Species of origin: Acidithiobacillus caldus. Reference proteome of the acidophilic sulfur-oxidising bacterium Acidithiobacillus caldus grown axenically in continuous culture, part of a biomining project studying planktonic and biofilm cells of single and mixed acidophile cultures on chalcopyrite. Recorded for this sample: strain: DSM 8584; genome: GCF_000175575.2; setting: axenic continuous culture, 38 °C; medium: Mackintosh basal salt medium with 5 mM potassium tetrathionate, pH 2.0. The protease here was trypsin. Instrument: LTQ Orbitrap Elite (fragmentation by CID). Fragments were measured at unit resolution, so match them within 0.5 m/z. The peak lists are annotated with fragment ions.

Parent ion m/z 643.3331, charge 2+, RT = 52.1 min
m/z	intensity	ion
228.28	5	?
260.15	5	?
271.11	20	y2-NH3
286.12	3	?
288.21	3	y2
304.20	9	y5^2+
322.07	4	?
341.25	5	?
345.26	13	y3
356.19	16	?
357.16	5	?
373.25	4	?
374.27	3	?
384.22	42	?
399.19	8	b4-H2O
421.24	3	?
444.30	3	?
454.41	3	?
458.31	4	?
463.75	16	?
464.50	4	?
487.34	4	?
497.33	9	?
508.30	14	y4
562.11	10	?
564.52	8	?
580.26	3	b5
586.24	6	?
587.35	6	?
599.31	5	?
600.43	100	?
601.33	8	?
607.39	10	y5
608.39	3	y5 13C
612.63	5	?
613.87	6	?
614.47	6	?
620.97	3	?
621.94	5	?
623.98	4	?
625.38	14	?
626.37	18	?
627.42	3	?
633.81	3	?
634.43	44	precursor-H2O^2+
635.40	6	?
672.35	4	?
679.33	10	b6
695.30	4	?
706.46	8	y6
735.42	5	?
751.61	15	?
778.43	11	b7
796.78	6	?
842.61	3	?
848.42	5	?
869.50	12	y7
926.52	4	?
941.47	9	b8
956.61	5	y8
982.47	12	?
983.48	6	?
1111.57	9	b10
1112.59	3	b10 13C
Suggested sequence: (carb)-GQTSYVVYGLR, likely